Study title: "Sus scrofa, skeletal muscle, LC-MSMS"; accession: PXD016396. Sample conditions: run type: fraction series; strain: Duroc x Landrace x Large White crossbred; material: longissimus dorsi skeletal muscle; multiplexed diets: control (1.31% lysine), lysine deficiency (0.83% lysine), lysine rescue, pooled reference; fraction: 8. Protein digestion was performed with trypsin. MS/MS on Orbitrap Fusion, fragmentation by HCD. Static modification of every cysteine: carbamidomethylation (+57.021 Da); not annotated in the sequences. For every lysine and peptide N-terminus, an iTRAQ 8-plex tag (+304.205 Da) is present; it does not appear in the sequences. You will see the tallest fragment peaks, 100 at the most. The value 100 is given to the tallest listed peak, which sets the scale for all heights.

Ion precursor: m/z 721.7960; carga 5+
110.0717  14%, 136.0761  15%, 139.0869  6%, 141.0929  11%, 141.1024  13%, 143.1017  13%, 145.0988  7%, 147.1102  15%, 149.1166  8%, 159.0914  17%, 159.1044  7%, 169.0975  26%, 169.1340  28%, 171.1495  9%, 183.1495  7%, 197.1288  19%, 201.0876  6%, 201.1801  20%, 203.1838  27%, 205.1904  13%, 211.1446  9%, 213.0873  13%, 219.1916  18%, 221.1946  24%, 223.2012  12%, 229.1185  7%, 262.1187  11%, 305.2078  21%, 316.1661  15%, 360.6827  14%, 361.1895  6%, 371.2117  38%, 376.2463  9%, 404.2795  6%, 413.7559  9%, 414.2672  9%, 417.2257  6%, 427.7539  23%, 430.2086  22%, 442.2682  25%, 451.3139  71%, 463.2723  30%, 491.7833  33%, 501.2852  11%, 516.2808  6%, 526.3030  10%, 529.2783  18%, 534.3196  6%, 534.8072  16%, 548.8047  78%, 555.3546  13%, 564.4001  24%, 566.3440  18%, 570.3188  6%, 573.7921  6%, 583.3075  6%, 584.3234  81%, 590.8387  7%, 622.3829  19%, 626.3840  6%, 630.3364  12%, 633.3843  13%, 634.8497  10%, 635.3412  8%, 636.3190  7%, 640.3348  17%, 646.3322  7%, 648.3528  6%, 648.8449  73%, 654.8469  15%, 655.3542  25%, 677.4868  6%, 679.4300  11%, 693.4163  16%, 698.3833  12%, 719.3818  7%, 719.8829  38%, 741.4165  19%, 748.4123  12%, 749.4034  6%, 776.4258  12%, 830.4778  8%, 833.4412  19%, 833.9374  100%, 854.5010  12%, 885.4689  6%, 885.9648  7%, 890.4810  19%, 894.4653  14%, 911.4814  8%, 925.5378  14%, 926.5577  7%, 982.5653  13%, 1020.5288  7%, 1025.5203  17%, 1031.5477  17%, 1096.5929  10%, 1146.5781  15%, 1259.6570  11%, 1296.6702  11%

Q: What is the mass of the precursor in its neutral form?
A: The neutral mass is 3603.944 Da, from (m/z − 1.00728) × 5.

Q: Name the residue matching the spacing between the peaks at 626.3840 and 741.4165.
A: The gap comes to 115.0325. The residue that fits is aspartate (D), residue mass 115.0269.

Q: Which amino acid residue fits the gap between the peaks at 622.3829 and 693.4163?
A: The gap is 71.0334, which matches alanine (A), residue mass 71.0371.

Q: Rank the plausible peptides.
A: HIADLAGNAEVILPVPAFNVIN[Deamidated]GGSHAGNK
How sure: 99%

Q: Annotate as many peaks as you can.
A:
mz,ion
110.0717,H immonium
141.1024,int PA-CO
169.0975,int PA
169.1340,int PV-CO
183.1495,int LP-CO
197.1288,int PV
201.0876,int AE
211.1446,int LP
229.1185,int DL
262.1187,int FN
316.1661,int PAF
371.2117,b4++
427.7539,b5++
430.2086,int PAFN
442.2682,b1
451.3139,y1
463.2723,b6++
491.7833,b7++
516.2808,y8++
529.2783,int PAFNV
548.8047,b8++
555.3546,b2
573.7921,y9++
584.3234,b9++
622.3829,y3
626.3840,b3
630.3364,y10++
640.3348,b10-NH3++
648.8449,b10++
693.4163,y4
698.3833,b11++
741.4165,b4
830.4778,y5
854.5010,b5
885.4689,y15-H2O++
885.9648,y15-NH3++
894.4653,y15++
925.5378,b6
982.5653,b7
1031.5477,y8
1096.5929,b8
1146.5781,y9
1259.6570,y10
1296.6702,b10

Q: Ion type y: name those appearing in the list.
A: y1, y3, y4, y5, y8, y9, y10 and y15.

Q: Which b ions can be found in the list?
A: b1, b2, b3, b4, b5, b6, b7, b8, b9, b10 and b11.

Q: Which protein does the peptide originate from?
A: phosphopyruvate hydratase (ENO1, A0A0B8RSY9), residues 133 to 162.